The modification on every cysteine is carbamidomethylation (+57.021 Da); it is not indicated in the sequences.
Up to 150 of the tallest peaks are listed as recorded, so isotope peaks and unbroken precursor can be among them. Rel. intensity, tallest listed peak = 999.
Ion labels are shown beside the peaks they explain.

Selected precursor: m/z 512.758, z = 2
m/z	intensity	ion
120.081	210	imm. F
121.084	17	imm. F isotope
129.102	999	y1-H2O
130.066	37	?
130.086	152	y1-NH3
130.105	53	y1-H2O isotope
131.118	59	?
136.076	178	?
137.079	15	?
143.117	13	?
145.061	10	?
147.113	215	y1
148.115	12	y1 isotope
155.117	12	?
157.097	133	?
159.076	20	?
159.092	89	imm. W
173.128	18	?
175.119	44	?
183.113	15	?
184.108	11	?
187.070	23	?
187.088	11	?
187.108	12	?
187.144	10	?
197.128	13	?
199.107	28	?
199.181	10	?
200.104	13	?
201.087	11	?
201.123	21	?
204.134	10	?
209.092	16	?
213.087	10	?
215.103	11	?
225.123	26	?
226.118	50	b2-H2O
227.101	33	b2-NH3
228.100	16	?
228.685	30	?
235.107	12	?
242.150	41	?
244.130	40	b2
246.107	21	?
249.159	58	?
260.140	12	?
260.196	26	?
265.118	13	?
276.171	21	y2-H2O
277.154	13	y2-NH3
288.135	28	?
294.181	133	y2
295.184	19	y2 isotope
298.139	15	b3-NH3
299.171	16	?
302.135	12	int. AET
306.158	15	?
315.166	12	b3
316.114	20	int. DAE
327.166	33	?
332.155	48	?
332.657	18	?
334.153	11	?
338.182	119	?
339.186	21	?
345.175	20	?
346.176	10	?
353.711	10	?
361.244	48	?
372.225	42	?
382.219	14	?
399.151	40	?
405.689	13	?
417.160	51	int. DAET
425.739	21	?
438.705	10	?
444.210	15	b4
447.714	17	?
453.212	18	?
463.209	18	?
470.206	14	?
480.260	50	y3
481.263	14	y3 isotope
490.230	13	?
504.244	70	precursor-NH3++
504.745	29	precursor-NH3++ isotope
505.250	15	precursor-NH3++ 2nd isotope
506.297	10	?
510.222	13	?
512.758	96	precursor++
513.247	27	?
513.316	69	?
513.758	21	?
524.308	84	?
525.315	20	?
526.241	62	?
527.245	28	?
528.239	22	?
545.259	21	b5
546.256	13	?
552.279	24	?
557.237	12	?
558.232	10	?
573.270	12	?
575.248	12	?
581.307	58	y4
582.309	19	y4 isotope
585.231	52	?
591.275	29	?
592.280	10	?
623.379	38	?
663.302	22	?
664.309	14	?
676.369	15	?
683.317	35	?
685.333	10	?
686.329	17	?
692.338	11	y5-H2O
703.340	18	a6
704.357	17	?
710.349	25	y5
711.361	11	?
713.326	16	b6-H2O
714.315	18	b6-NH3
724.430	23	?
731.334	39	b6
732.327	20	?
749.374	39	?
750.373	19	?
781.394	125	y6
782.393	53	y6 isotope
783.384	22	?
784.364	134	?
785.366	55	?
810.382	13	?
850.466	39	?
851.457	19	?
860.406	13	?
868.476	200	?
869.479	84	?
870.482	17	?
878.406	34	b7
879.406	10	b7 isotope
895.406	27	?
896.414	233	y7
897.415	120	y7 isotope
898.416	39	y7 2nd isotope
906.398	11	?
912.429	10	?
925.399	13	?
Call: KDAETWFK
Reliability: 99%
Modified residues: none
Theoretical neutral mass: 1023.5025 Da
Matched intensity: 52%
Backbone bonds with an ion: 7 of 7
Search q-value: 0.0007
Source protein: Protein S100 (S100A8, C3S7K5)
Taxon: Sus scrofa
Order taken from the database: none

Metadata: Proteins were proteolysed with trypsin. Fragmentation by HCD; spectra measured on Q Exactive HF.